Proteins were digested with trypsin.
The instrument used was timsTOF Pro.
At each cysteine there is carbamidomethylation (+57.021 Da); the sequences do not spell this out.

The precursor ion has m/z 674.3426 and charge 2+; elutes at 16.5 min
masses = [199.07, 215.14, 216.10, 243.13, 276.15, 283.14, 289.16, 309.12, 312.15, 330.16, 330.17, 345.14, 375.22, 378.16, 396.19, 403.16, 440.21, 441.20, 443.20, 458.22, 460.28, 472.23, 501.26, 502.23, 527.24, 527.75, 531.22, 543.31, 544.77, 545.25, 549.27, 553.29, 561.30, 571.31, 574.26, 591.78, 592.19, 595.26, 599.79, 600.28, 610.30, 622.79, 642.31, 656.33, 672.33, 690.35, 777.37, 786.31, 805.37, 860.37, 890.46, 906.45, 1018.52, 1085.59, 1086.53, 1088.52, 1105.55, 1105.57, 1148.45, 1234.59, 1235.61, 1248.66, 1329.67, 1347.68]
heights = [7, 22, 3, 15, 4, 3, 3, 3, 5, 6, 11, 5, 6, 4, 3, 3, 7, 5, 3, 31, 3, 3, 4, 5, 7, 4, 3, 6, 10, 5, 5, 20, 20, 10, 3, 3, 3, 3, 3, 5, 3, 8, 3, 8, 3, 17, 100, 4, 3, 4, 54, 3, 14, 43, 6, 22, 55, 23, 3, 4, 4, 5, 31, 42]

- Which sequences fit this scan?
  LESQISEWVEK
Confidence in the match: 99%

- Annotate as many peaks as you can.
  276.15 = y2 | 375.22 = y3 | 561.30 = y4 | 690.35 = y5 | 777.37 = y6 | 890.46 = y7 | 1018.52 = y8 | 1105.55 = y9 | 1234.59 = y10 | 243.13 = b2 | 330.17 = b3 | 458.22 = b4 | 571.31 = b5 | 672.33 = y5-H2O | 1088.52 = y9-NH3 | 544.77 = y9-NH3^2 | 312.15 = b3-H2O | 440.21 = b4-H2O | 441.20 = b4-NH3 | 215.14 = a2 | 1347.68 = precursor | 216.10 = internal-SQ | 345.14 = internal-ESQ | 403.16 = internal-SEW | 502.23 = internal-SEWV

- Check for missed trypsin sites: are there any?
  No.

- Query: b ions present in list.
  b2, b3, b4 and b5.